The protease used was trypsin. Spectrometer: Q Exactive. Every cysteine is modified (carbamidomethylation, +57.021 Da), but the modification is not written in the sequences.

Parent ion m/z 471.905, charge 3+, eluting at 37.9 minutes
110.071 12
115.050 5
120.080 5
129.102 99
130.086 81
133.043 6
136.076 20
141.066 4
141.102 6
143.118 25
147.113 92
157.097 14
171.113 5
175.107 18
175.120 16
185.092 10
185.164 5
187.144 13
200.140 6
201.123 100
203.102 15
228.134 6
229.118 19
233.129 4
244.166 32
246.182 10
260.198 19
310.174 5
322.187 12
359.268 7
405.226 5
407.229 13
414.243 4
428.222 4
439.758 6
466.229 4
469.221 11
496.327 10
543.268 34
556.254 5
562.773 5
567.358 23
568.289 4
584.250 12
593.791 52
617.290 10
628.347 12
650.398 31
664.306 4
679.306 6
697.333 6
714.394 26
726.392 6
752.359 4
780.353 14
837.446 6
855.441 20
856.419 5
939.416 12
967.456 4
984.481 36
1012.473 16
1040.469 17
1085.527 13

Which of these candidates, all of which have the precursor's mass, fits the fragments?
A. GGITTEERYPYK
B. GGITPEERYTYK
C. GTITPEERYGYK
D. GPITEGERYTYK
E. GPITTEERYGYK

A
Ion matches (b and y): 12 for A, 7 for B, 2 for C, 2 for D and 2 for E.

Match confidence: confident
Matched peaks: b2 115.050, y1-H2O 129.102, y1-NH3 130.086, Y immonium 136.076, y1 147.113, a3 200.140, b3 228.134, y2 310.174, y3 407.229, y6(2+) 428.222, precursor-NH3(3+) 466.229, y8(2+) 543.268, y9(2+) 593.791, y5 726.392, y6 855.441, y7-NH3 967.456, y7 984.481, y8 1085.527